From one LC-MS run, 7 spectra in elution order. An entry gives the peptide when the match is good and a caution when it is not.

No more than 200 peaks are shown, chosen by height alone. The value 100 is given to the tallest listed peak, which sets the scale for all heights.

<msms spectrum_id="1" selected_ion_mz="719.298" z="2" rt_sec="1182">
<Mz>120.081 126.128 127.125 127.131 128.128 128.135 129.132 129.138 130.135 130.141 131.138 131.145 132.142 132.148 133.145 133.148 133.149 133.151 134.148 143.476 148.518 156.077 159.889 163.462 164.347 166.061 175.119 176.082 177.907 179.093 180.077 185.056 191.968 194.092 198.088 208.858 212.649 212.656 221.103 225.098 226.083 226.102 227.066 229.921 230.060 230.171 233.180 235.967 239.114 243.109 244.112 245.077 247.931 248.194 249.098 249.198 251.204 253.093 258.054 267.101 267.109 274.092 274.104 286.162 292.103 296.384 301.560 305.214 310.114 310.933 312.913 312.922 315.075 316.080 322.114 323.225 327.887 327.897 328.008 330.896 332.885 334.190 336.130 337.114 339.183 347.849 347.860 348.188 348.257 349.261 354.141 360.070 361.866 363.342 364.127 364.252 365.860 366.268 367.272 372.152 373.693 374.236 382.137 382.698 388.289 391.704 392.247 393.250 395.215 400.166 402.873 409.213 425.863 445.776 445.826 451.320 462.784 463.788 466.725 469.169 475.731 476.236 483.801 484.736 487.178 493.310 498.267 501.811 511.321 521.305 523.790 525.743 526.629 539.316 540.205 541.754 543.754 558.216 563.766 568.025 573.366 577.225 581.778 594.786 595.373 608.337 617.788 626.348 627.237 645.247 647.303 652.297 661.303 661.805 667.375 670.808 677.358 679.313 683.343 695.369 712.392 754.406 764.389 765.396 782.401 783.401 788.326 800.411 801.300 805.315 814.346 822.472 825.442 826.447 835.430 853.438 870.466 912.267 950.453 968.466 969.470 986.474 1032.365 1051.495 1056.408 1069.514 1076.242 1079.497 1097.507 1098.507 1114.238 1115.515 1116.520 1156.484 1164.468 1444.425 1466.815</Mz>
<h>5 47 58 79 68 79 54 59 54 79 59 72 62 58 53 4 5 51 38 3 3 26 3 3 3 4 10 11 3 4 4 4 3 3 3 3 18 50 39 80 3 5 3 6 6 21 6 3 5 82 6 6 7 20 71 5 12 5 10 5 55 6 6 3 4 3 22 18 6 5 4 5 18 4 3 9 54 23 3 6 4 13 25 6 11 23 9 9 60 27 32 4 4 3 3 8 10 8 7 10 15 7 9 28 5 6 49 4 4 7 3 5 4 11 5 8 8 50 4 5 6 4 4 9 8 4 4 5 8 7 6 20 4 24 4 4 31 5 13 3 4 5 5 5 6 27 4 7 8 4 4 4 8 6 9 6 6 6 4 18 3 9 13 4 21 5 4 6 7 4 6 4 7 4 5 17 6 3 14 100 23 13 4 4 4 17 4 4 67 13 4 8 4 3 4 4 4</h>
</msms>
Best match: (tmtpro)-SFSS(ph)SADEHS [0.55] / (tmtpro)-SFSSS(ph)ADEHS [0.30] / (tmtpro)-SFS(ph)SSADEHS [0.15]
Ions assigned for the first candidate: Imm-F 120.081 | reporter 126.128 | reporter 127.125 | reporter 127.131 | reporter 128.128 | reporter 128.135 | reporter 129.132 | reporter 129.138 | reporter 130.135 | reporter 130.141 | reporter 131.138 | reporter 131.145 | reporter 132.142 | reporter 132.148 | reporter 133.145 | reporter 133.148 | reporter 133.149 | reporter 133.151 | reporter 134.148 | y2-H2O 225.098 | y2-H2O iso1 226.102 | y2 243.109 | y2 iso1 244.112 | internal-SAD 274.104 | intact tag 305.214 | y3-H2O 354.141 | internal-DEH-H2O 364.127 | a1 364.252 | y3 372.152 | internal-DEH 382.137 | b1 392.247 | b1 iso1 393.250 | y4-H2O 469.169 | y4 487.178 | a2 511.321 | b2-H2O 521.305 | b2 539.316 | y5-H2O 540.205 | y5 558.216 | b3-H2O 608.337 | b9-H3PO4 2+ 617.788 | b3 626.348 | y6-H2O 627.237 | y6 645.247 | b4-H3PO4 695.369 | b5-H3PO4 782.401 | b5-H3PO4 iso1 783.401 | y8-H3PO4 801.300 | b6-H3PO4 853.438 | b7-H3PO4 968.466 | b7-H3PO4 iso1 969.470 | b8-H3PO4 1097.507 | b8-H3PO4 iso1 1098.507

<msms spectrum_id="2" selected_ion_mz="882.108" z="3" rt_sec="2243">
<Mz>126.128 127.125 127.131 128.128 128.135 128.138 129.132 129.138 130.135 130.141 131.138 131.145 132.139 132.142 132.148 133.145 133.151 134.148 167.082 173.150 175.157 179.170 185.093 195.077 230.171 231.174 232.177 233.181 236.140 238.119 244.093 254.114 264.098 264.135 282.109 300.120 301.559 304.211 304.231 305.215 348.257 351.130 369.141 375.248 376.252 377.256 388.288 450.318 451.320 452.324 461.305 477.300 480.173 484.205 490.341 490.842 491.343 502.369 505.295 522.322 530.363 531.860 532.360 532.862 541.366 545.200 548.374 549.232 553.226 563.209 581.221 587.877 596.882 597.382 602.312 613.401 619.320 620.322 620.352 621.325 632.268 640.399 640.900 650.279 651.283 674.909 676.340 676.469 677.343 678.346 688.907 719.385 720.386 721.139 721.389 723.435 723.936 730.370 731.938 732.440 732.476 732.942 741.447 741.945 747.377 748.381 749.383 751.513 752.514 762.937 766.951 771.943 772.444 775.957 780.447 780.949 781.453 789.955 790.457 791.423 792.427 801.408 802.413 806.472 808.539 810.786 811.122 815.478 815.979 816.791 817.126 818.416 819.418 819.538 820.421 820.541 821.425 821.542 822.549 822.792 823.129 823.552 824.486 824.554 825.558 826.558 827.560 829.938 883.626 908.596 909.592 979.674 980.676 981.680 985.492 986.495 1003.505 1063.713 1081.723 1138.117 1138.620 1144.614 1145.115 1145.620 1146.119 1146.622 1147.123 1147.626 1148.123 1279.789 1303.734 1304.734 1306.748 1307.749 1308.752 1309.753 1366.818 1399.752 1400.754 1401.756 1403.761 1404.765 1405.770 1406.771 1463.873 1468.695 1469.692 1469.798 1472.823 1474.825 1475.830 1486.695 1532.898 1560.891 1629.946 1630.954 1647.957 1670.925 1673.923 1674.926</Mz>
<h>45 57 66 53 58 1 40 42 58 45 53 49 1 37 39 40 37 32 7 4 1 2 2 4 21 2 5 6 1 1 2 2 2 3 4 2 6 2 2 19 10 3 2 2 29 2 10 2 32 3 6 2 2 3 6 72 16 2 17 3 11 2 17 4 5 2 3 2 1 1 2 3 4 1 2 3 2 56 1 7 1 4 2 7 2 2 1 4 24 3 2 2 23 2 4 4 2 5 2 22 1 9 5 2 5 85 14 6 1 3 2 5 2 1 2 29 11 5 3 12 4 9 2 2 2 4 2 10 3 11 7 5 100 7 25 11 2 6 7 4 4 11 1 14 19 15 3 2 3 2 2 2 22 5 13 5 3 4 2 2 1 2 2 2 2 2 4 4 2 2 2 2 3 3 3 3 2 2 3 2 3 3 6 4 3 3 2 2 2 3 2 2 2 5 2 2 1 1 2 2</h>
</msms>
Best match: (tmtpro)-AEDGAAPS(ph)PSSET(ph)PK(tmtpro)K(tmtpro) [0.75] / (tmtpro)-AEDGAAPS(ph)PSS(ph)ETPK(tmtpro)K(tmtpro) [0.20]
Ions assigned for the first candidate: reporter 126.128 | reporter 127.125 | reporter 127.131 | reporter 128.128 | reporter 128.135 | reporter 128.138 | reporter 129.132 | reporter 129.138 | reporter 130.135 | reporter 130.141 | reporter 131.138 | reporter 131.145 | reporter 132.139 | reporter 132.142 | reporter 132.148 | reporter 133.145 | reporter 133.151 | reporter 134.148 | internal-PS-H2O 167.082 | internal-PS 185.093 | internal-DGA 244.093 | intact tag 305.215 | a1 348.257 | b1 376.252 | b1 iso1 377.256 | y1 451.320 | y1 iso1 452.324 | a2 477.300 | y3 2+ 490.842 | y3 2+ iso1 491.343 | internal-PK(tmtpro)-CO 502.369 | b2 505.295 | internal-PK(tmtpro) 530.363 | y4-H3PO4 2+ 532.360 | y4-H3PO4 2+ iso1 532.862 | y5-H3PO4 2+ 596.882 | y5-H3PO4 2+ iso1 597.382 | b3-H2O 602.312 | b3 620.322 | b3 iso1 621.325 | y6-H3PO4 2+ 640.399 | y6-H3PO4 2+ iso1 640.900 | b4 677.343 | b4 iso1 678.346 | a5 720.386 | a5 iso1 721.389 | b5-H2O 730.370 | y8-H3PO4 2+ 732.440 | y8-H3PO4 2+ iso1 732.942 | b5 748.381 | b5 iso1 749.383 | a6 791.423 | a6 iso1 792.427 | b6-H2O 801.408 | b6-H2O iso1 802.413 | b6 819.418 | b6 iso1 820.421 | b6 iso2 821.425 | y3 980.676 | y3 iso1 981.680 | b8-H3PO4 985.492 | b8-H3PO4 iso1 986.495 | y4-H3PO4 1063.713 | y6-H3PO4 1279.789 | y7-H3PO4 1366.818 | y8-H3PO4 1463.873

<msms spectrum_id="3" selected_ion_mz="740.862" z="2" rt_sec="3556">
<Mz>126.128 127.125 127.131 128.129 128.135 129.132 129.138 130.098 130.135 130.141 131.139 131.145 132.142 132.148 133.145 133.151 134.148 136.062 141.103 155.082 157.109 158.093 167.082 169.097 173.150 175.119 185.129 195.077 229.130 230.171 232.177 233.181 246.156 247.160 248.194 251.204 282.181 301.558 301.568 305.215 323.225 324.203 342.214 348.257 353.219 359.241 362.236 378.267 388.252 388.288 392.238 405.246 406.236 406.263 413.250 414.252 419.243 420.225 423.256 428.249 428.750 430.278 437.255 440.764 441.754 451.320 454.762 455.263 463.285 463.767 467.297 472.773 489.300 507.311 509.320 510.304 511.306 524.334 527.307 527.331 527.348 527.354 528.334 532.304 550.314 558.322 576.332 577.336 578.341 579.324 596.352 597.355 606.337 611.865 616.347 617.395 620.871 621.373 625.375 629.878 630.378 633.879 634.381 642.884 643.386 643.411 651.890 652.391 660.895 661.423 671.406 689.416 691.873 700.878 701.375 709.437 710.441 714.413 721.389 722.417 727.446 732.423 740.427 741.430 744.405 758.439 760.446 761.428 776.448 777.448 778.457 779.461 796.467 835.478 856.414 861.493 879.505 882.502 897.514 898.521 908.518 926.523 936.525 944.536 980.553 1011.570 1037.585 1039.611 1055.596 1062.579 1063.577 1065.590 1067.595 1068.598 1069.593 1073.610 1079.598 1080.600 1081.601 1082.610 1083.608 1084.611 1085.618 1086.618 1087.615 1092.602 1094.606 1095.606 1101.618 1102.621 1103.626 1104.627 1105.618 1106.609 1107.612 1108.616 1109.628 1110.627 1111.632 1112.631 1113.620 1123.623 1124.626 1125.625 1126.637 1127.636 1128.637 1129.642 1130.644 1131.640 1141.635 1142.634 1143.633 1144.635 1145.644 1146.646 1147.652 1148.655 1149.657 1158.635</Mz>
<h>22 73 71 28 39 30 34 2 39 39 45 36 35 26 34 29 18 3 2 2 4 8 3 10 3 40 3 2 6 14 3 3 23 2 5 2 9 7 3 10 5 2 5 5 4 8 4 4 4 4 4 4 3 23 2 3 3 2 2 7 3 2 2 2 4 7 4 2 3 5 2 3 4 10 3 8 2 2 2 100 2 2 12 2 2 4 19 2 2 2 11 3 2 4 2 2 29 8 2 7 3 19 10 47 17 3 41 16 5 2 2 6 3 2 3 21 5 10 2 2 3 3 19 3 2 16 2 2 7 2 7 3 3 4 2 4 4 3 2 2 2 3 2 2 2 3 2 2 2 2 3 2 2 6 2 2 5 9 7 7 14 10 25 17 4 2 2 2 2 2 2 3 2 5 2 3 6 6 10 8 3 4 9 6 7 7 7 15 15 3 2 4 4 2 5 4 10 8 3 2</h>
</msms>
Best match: (tmtpro)-TTS(ph)IS(ph)PALAR [0.80] / (tmtpro)-TT(ph)SIS(ph)PALAR [0.15]
Ions assigned for the first candidate: reporter 126.128 | reporter 127.125 | reporter 127.131 | reporter 128.129 | reporter 128.135 | reporter 129.132 | reporter 129.138 | reporter 130.135 | reporter 130.141 | reporter 131.139 | reporter 131.145 | reporter 132.142 | reporter 132.148 | reporter 133.145 | reporter 133.151 | reporter 134.148 | y1-H2O 157.109 | y1-NH3 158.093 | y1 175.119 | y2-NH3 229.130 | y2 246.156 | y2 iso1 247.160 | internal-PAL 282.181 | intact tag 305.215 | y3-NH3 342.214 | internal-PALA 353.219 | y3 359.241 | a1 378.267 | b1 406.263 | y4-NH3 413.250 | y4 430.278 | b2-H2O 489.300 | b2 507.311 | y5-NH3 510.304 | y5-NH3 iso1 511.306 | y5 527.331 | y5 iso1 528.334 | b3-H3PO4 576.332 | b3-H3PO4 iso1 577.336 | b3-H3PO4 iso2 578.341 | y6-H3PO4 596.352 | y6-H3PO4 iso1 597.355 | b4-H3PO4 689.416 | parent-H3PO4 2+ 691.873 | y7-H3PO4 709.437 | y7-H3PO4 iso1 710.441 | b5-H3PO4 856.414

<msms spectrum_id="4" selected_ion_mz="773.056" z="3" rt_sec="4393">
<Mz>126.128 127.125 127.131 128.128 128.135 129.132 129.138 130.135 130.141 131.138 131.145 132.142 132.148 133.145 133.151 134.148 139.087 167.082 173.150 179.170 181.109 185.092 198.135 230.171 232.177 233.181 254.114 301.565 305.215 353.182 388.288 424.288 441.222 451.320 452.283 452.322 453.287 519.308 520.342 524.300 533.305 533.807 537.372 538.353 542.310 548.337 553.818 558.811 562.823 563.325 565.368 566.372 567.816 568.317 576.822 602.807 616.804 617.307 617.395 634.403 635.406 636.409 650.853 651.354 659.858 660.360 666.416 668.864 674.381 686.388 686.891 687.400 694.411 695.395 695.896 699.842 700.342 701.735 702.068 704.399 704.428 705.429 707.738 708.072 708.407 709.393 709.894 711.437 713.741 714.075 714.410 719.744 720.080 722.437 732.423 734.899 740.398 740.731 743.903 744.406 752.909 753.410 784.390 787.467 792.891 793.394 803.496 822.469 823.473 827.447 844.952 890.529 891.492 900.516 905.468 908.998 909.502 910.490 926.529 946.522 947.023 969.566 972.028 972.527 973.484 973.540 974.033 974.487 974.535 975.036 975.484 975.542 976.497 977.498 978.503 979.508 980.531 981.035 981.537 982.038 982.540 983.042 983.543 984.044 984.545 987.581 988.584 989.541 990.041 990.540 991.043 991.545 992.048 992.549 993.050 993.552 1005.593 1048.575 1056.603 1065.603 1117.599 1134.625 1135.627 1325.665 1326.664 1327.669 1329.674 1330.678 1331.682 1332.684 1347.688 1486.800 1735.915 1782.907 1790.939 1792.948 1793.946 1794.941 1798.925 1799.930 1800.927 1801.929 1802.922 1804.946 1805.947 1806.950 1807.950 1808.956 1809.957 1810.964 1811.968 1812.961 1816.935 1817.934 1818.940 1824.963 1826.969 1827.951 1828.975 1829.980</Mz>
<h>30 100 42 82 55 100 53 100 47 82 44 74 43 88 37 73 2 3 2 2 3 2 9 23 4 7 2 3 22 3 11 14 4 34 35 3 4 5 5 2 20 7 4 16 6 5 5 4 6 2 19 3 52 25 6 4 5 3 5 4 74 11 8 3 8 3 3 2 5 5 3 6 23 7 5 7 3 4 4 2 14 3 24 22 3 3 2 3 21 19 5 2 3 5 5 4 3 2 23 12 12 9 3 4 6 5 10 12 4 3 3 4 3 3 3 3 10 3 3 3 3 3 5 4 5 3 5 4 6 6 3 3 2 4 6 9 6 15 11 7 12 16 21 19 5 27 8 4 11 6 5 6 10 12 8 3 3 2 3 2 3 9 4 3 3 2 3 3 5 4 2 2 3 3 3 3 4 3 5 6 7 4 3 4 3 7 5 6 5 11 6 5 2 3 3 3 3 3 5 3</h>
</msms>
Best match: (tmtpro)-FLEQSRS(ph)PSVS(ph)PSK(tmtpro) [0.98]
Elemental formula: C83[13C]14H161N21[15N]4O35P2
Ions assigned: reporter 126.128 | reporter 127.125 | reporter 127.131 | reporter 128.128 | reporter 128.135 | reporter 129.132 | reporter 129.138 | reporter 130.135 | reporter 130.141 | reporter 131.138 | reporter 131.145 | reporter 132.142 | reporter 132.148 | reporter 133.145 | reporter 133.151 | reporter 134.148 | internal-PS-H2O 167.082 | internal-PS 185.092 | intact tag 305.215 | a1 424.288 | y1 451.320 | b1 452.283 | y1 iso1 452.322 | b1 iso1 453.287 | y2-H2O 520.342 | b6-H2O 2+ 524.300 | b6 2+ 533.305 | b6 2+ iso1 533.807 | a2 537.372 | y2 538.353 | b2 565.368 | b2 iso1 566.372 | b7-H3PO4 2+ 567.816 | b7-H3PO4 2+ iso1 568.317 | b7 2+ 616.804 | b7 2+ iso1 617.307 | y3-H2O 617.395 | y3 635.406 | y3 iso1 636.409 | b9-H3PO4 2+ 659.858 | b9-H3PO4 2+ iso1 660.360 | a3 666.416 | b3 694.411 | b9-H2O 2+ 699.842 | b9-H2O 2+ iso1 700.342 | y4-H3PO4 704.428 | y4-H3PO4 iso1 705.429 | b10-H3PO4 2+ 709.393 | b10-H3PO4 2+ iso1 709.894 | parent-H3PO4 3+ 740.398 | parent-H3PO4 3+ iso1 740.731 | y4-H2O 784.390 | b11-H3PO4 2+ 792.891 | b11-H3PO4 2+ iso1 793.394 | y5-H3PO4 803.496 | b4 822.469 | b4 iso1 823.473 | y6-H3PO4 890.529 | b5-H2O 891.492 | b5 909.502 | y7-H3PO4 987.581 | y7-H3PO4 iso1 988.584 | b6-NH3 1048.575 | b6 1065.603 | b7-H3PO4 1134.625 | b7-H3PO4 iso1 1135.627

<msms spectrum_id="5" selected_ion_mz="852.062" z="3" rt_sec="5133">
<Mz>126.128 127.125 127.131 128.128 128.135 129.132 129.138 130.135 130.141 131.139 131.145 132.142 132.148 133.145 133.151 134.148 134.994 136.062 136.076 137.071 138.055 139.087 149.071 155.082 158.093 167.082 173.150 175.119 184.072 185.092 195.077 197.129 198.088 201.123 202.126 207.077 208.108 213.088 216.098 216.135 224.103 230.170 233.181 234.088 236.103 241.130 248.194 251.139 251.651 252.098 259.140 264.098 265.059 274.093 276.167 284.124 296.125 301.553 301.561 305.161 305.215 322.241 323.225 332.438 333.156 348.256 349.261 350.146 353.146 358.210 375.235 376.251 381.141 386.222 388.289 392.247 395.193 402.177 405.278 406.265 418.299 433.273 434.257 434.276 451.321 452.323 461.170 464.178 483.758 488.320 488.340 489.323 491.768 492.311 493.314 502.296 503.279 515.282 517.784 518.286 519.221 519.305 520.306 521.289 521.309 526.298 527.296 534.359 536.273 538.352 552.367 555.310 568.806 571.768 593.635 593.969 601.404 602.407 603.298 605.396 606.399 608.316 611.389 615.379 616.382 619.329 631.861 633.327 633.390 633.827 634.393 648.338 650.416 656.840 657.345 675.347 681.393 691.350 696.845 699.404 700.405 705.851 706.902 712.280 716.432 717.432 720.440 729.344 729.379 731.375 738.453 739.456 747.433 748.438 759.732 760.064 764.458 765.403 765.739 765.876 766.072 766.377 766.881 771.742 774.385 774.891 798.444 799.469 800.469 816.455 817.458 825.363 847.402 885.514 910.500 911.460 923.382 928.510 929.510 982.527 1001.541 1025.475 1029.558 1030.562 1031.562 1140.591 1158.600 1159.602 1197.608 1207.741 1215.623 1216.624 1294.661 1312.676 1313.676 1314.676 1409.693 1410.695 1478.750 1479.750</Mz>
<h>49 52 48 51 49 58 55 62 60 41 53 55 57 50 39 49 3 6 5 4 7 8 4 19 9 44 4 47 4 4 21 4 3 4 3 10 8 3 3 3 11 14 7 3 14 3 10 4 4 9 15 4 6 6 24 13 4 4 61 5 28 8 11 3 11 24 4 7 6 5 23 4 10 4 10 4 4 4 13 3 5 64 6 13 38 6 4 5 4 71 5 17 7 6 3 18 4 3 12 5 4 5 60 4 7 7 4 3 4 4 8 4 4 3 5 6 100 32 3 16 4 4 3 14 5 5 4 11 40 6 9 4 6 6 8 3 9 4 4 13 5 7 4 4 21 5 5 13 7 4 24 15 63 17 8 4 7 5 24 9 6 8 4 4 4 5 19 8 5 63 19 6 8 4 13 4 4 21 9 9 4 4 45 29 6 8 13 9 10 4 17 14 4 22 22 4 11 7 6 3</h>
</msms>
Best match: (tmtpro)-QSLNS(ph)PS(ph)PGETEM(ox)DLLVTR [0.85] / (tmtpro)-QSLNS(ph)PSPGET(ph)EM(ox)DLLVTR [0.05]
Elemental formula: C94[13C]7H171N25[15N]2O43P2S
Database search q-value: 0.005
Ions assigned for the first candidate: reporter 126.128 | reporter 127.125 | reporter 127.131 | reporter 128.128 | reporter 128.135 | reporter 129.132 | reporter 129.138 | reporter 130.135 | reporter 130.141 | reporter 131.139 | reporter 131.145 | reporter 132.142 | reporter 132.148 | reporter 133.145 | reporter 133.151 | reporter 134.148 | internal-PG 155.082 | y1-NH3 158.093 | y1 175.119 | internal-SL 201.123 | y2-NH3 259.140 | internal-S(ph)P 265.059 | y2 276.167 | internal-PGE 284.124 | intact tag 305.215 | y3-NH3 358.210 | y3 375.235 | a1 405.278 | b1 433.273 | b1 iso1 434.276 | y4 488.320 | y4 iso1 489.323 | a2 492.311 | a2 iso1 493.314 | b2-H2O 502.296 | b2-NH3 503.279 | b2 520.306 | b2 iso1 521.309 | y5 601.404 | y5 iso1 602.407 | a3 605.396 | a3 iso1 606.399 | b3-H2O 615.379 | b3-H2O iso1 616.382 | b3 633.390 | b3 iso1 634.393 | y6-NH3 699.404 | y6-NH3 iso1 700.405 | y6 716.432 | y6 iso1 717.432 | b4 747.433 | b4 iso1 748.438 | y7-CH4SO 799.469 | y7-CH4SO iso1 800.469 | b5-H3PO4 816.455 | b5-H3PO4 iso1 817.458 | y8-CH4SO 928.510 | y8-CH4SO iso1 929.510 | y9-CH4SO 1029.558 | y9-CH4SO iso1 1030.562 | y9-CH4SO iso2 1031.562 | y10-CH4SO 1158.600 | y10-CH4SO iso1 1159.602 | y11-CH4SO 1215.623 | y11-CH4SO iso1 1216.624 | y12-CH4SO 1312.676 | y12-CH4SO iso1 1313.676 | y12-CH4SO iso2 1314.676

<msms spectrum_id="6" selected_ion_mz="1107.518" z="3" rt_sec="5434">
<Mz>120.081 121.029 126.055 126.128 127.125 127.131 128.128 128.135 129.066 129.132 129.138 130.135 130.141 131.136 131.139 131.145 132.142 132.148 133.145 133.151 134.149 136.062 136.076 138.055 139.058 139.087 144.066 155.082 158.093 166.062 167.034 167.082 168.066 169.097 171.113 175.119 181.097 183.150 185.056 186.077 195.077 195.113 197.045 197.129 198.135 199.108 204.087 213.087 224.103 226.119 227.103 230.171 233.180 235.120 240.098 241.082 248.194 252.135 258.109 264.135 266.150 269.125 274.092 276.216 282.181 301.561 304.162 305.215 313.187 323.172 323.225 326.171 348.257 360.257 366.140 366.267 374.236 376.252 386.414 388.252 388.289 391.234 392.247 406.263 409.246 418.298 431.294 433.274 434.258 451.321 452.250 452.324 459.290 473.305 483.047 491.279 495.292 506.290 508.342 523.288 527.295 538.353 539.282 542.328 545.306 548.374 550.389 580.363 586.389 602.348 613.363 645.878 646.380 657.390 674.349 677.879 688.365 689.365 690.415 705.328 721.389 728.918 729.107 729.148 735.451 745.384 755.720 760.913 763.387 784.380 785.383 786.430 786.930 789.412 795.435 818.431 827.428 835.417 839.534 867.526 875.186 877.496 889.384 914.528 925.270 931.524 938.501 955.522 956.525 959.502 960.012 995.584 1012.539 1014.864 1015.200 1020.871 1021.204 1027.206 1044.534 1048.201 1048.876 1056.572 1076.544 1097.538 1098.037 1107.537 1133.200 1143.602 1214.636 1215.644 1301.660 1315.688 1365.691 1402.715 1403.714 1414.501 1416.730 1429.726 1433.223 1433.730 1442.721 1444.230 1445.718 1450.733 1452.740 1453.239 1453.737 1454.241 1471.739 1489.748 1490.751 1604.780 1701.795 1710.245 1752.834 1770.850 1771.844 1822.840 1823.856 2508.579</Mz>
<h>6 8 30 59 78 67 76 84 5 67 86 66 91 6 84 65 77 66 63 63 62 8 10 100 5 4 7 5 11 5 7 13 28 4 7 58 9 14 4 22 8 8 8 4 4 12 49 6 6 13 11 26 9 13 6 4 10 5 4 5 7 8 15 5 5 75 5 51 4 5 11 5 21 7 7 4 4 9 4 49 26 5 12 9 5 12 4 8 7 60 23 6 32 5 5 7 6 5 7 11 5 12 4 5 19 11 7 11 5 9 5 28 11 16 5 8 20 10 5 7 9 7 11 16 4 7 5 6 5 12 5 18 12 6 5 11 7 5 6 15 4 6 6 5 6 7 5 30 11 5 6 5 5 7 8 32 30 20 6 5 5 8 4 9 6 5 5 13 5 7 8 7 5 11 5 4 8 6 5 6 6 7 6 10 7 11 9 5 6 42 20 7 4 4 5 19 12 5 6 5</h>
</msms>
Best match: (tmtpro)-M(ox)APTPIPTRS(ph)PS(ph)DSSTASTPIAEQIER [0.80] / (tmtpro)-M(ox)APTPIPT(ph)RSPS(ph)DSSTASTPIAEQIER [0.10]
Ions assigned for the first candidate: reporter 126.128 | reporter 127.125 | reporter 127.131 | reporter 128.128 | reporter 128.135 | reporter 129.132 | reporter 129.138 | reporter 130.135 | reporter 130.141 | reporter 131.136 | reporter 131.139 | reporter 131.145 | reporter 132.142 | reporter 132.148 | reporter 133.145 | reporter 133.151 | reporter 134.149 | y1-NH3 158.093 | y1 175.119 | internal-PIA 282.181 | y2 304.162 | intact tag 305.215 | internal-PTPI 409.246 | b1 452.250 | b2-CH4SO 459.290 | a2 495.292 | b2 523.288 | y4-H2O 527.295 | internal-PIAEQ 539.282 | y4 545.306 | b4-CH4SO 657.390 | y5 674.349 | b10-H3PO4 2+ 677.879 | b4 721.389 | y6 745.384 | b6-CH4SO 867.526 | b6 931.524 | y8-NH3 938.501 | y8 955.522 | y8 iso1 956.525 | y9 1056.572 | y10 1143.602 | y11 1214.636 | y11 iso1 1215.644 | y12 1315.688 | y13 1402.715 | y13 iso1 1403.714 | y14-H2O 1471.739 | y14 1489.748 | y14 iso1 1490.751 | y15 1604.780 | y17-H3PO4 1770.850 | y17-H3PO4 iso1 1771.844

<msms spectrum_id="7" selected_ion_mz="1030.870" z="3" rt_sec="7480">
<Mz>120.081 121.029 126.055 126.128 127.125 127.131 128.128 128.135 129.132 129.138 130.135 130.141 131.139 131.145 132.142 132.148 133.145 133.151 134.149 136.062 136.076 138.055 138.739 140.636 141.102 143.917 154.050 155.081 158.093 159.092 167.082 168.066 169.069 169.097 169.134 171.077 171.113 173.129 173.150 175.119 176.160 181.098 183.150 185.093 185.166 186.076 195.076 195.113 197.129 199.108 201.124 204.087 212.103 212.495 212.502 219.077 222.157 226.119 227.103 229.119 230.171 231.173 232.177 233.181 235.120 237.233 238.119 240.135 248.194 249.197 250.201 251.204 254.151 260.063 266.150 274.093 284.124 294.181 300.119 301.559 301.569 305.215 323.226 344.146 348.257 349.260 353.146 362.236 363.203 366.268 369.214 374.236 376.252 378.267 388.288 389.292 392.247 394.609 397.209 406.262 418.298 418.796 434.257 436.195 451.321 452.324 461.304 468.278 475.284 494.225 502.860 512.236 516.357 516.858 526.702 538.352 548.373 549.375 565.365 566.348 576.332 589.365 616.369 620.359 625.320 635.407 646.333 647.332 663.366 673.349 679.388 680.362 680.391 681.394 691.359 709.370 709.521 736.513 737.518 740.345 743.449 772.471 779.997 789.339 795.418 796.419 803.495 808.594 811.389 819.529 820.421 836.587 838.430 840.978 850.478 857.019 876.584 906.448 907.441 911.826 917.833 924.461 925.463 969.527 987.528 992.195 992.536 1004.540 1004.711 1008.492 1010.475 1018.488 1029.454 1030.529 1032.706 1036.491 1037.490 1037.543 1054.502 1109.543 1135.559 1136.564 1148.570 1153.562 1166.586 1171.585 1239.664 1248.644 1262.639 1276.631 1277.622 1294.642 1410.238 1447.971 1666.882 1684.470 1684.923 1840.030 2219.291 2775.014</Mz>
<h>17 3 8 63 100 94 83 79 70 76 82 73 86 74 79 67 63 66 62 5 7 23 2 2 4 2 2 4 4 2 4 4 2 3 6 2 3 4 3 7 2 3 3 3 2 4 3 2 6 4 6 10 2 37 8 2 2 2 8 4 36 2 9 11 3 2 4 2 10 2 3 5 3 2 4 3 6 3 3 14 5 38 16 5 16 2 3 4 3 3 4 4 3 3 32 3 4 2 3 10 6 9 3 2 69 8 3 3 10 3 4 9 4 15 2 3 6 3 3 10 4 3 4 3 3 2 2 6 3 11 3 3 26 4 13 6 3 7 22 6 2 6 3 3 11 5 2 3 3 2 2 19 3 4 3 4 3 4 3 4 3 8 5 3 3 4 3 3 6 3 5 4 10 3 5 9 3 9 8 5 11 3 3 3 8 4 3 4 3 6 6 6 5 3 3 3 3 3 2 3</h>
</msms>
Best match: (tmtpro)-TS(ph)TDFSEVIK(tmtpro)QELEDNDK(tmtpro) [0.45] / (tmtpro)-TSTDFS(ph)EVIK(tmtpro)QELEDNDK(tmtpro) [0.25] / (tmtpro)-TST(ph)DFSEVIK(tmtpro)QELEDNDK(tmtpro) [0.20]
Ions assigned for the first candidate: Imm-F 120.081 | reporter 126.128 | reporter 127.125 | reporter 127.131 | reporter 128.128 | reporter 128.135 | reporter 129.132 | reporter 129.138 | reporter 130.135 | reporter 130.141 | reporter 131.139 | reporter 131.145 | reporter 132.142 | reporter 132.148 | reporter 133.145 | reporter 133.151 | reporter 134.149 | intact tag 305.215 | a1 378.267 | b1 406.262 | y1 451.321 | y1 iso1 452.324 | b2-H3PO4 475.284 | y2 566.348 | b3-H3PO4 576.332 | y3-NH3 663.366 | y3 680.391 | y3 iso1 681.394 | b4-H3PO4 691.359 | b4 789.339 | y4 795.418 | y4 iso1 796.419 | internal-IK(tmtpro)QE 803.495 | b5-H3PO4 838.430 | y5-H2O 906.448 | y5 924.461 | y5 iso1 925.463 | y6 1037.543 | b7-H3PO4 1054.502 | b8-H3PO4 1153.562 | y7 1166.586 | y8-H2O 1276.631 | y8 1294.642 | y10 1840.030

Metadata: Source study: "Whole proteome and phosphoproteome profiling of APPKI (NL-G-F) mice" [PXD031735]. Source organism: Mus musculus. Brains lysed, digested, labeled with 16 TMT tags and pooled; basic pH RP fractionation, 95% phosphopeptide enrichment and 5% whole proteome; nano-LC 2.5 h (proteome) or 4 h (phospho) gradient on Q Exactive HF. The sample: material: brain. Protein digestion was performed with trypsin. MS instrument: Q Exactive HF | fragmentation: HCD.